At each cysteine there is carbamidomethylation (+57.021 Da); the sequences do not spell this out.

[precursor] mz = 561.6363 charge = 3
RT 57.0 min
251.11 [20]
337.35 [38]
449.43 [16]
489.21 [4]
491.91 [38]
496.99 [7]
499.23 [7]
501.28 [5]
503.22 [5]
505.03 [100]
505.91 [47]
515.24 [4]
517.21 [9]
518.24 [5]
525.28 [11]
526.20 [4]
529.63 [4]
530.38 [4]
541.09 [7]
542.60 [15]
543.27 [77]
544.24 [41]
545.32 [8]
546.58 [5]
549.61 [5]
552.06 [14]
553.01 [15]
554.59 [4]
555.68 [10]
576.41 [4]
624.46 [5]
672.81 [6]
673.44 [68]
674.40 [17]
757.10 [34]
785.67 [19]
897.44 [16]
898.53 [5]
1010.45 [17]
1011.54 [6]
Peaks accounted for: 337.35 is y6^2+; 449.43 is b9^2+; 505.03 is y14^3+; 525.28 is b5; 526.20 is b5 isotope; 530.38 is y10^2+; 554.59 is b11^2+; 555.68 is p-H2O^3+; 576.41 is y5; 624.46 is b6; 673.44 is y6; 674.40 is y6 isotope; 757.10 is y14^2+; 785.67 is y15^2+; 897.44 is b9; 898.53 is b9 isotope; 1010.45 is b10; 1011.54 is b10 isotope
Assignment: LGPEKVTGDIPNVSEK (fairly confident, 90%)
Mods: none; Elemental formula: C73H123N19O26; Protein: DNA-directed RNA polymerase subunit beta (rpoB, Q59191); Protein's organism: Borreliella burgdorferi; Order not shown by the fragments: P3-K5, T7-D9, N12-K16

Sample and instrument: The sample was sourced from Borreliella burgdorferi. Sample conditions: run type: fraction series; strain: B31-5A4; material: cell lysate; medium: BSK-II medium; extract: glycerol gradient 10-40% fraction; fraction: fraction 5. Protease: trypsin. Recorded with CID fragmentation (instrument: LTQ Orbitrap Velos). Fragment masses are of low resolution, good to about 0.5 m/z.